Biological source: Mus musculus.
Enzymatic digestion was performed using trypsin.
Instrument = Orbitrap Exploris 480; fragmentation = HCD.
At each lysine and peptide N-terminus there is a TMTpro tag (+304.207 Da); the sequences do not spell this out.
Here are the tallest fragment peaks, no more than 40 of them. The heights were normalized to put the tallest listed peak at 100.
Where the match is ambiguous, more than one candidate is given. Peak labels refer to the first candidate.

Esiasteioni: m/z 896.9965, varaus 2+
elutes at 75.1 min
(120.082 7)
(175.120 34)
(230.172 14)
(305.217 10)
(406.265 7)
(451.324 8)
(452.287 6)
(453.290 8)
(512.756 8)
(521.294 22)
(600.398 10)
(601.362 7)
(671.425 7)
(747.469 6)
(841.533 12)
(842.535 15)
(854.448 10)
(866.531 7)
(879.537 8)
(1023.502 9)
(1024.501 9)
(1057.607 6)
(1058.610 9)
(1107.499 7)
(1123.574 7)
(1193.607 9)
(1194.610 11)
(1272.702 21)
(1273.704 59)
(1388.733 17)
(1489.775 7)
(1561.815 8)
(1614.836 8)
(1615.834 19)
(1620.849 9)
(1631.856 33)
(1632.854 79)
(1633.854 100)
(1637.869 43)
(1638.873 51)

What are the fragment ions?
175.120 y1 +R | 671.425 y6 | 841.533 y8 +AV | 1057.607 y10 +SE | 1272.702 y12 +SQ | 406.265 b1 +T | 521.294 b2 +D | 1023.502 b7 | 1193.607 b9 +VA | 305.217 tag ion | 1024.501 b7+i | 1194.610 b9+i

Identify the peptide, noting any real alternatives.
TDSQSEAVAIQAIR
Probability: 0.99